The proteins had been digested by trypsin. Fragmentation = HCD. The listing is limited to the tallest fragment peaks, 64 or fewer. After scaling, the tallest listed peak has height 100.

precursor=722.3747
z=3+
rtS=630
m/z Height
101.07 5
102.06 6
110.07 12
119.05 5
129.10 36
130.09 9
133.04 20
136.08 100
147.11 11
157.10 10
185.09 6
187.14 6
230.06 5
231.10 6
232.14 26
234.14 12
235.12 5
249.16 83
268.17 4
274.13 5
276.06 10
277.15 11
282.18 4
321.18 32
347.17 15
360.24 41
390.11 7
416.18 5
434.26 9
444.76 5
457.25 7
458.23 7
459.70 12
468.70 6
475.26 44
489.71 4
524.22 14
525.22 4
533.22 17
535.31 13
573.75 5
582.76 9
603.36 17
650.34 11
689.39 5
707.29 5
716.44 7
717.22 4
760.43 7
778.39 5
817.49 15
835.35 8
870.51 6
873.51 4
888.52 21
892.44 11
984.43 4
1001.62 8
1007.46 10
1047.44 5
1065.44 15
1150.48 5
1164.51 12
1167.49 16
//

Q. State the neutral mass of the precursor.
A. 2164.102 Da, from (m/z − 1.00728) × 3.

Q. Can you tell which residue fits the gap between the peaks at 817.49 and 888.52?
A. The separation is 71.03, consistent with alanine (A) at residue mass 71.04.

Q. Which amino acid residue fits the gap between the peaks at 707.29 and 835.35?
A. A residue mass of 128.06, that of glutamine (Q), matches the observed gap of 128.06.

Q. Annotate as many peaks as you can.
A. y4 475.26, y3 360.24, y1-H2O 129.10, y8 888.52, Imm-C(cam) 133.04, y5 603.36, b10^2 533.22, b10 1065.44, y7 817.49, b10-H2O^2 524.22, Imm-H 110.07, b11 1164.51, b9-H2O^2 459.70, y1 147.11, a2 157.10, b11^2 582.76, y1-NH3 130.09, b8 835.35, y9 1001.62, y6 716.44, y4-H2O 457.25, int QTEV 458.23, b9^2 468.70, Imm-E 102.06, y8-H2O 870.51, b2 185.09, y8^2 444.76, b7 707.29, b10-H2O 1047.44, Imm-Q 101.07, b11-H2O^2 573.75

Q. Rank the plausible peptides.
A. SPGPHC(+57.02)AQTEVIATLKN(+0.98)GRK (0.99)

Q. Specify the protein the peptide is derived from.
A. Growth-regulated alpha protein (CXCL1, P09341), residues 64 to 83.

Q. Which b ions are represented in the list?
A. b2, b7, b8, b9, b10 and b11.

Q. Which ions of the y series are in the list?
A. y1, y3, y4, y5, y6, y7, y8 and y9.